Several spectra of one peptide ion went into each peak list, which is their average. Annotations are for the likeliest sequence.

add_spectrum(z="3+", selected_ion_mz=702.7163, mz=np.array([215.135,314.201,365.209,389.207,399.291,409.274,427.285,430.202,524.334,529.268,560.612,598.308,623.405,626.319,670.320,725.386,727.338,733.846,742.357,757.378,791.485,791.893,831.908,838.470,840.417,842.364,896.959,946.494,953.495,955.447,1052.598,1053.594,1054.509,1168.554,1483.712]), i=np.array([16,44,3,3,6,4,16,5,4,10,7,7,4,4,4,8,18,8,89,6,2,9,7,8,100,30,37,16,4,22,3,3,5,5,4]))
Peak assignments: 389.207 y_4 | 670.320 y_7 | 727.338 y_8 | 842.364 y_9 | 955.447 y_10 | 1054.509 y_11 | 1168.554 y_12 | 1483.712 y_15 | 742.357 y_15++ | 791.893 y_16++ | 840.417 y_17++ | 896.959 y_18++ | 598.308 y_18+++ | 946.494 y_19++ | 215.135 b_2 | 314.201 b_3 | 427.285 b_4 | 524.334 b_5 | 623.405 b_6 | 791.485 b_8 | 1052.598 b_10 | 733.846 y_15-NH3++ | 831.908 y_17-NH3++ | 409.274 b_4-H2O | 399.291 a_4 | 365.209 int PVPA | 430.202 int PAFN | 529.268 int PAFNV | 626.319 int PVPAFN | 1053.594 b_10 isotope
Proposed peptides: {"TLVLPVPAFNVIN[Deamidated]GGSHAGNK": "confident, 99%"}
PTMs: deamidation on N13
Cleavages seen: 13 of 20
From protein: Enolase 1 (ENO1, P26301)
Order taken from the database: T1-L2, P7-A8, G15-H17, A18-K21

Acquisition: Sample origin: Zea mays. The technique used to fragment the peptides was CID.